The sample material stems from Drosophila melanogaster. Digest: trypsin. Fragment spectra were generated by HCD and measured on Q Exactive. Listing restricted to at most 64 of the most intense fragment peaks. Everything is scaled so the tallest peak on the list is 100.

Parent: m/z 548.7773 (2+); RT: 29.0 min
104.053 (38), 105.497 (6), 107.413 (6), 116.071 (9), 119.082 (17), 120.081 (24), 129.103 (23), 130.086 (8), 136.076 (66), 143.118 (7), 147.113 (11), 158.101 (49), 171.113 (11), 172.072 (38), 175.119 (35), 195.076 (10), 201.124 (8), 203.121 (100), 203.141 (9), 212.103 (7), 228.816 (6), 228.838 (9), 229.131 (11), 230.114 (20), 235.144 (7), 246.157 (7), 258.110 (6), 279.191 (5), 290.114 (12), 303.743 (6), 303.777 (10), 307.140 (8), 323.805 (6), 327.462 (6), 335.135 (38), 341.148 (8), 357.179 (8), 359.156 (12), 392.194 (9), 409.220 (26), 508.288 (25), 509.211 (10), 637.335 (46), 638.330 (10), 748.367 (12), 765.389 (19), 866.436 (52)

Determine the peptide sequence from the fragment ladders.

The neutral mass of the precursor (m/z 548.7773, 2+) is 1095.540 Da.

Starting from water plus a proton (19.018), the y series reads from the C-terminus:
y1 175.119: +156.101 = R
y2 246.157: +71.038 = A
y3 409.220: +163.063 = Y
y4 508.288: +99.068 = V
y5 637.335: +129.047 = E
y6 765.389: +128.054 = Q
y7 866.436: +101.047 = T
Interval from the last y ion to the full peptide (MH+): 230.11 = possibly M + V (order not shown)

The steps fix [230.11]TQEVYAR, where a mass stands for residues that they leave open.

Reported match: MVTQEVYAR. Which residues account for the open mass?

- MV: calculated 230.109, observed 230.11
Calculated mass 1095.538 Da; observed 1095.540 Da.

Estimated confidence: 99%
Interpreted peaks:
- y1, 175.119
- y2, 246.157
- y3, 409.220
- y4, 508.288
- y5, 637.335
- y6, 765.389
- y7, 866.436
- y2-NH3, 229.131
- y3-NH3, 392.194
- y6-NH3, 748.367
- a2, 203.121
- internal VT, 201.124
- internal TQ-H2O, 212.103
- internal TQ, 230.114
- internal QE, 258.110
- internal TQE-H2O, 341.148
- internal QEV, 357.179
- internal TQE, 359.156
- immonium M, 104.053
- immonium Y, 136.076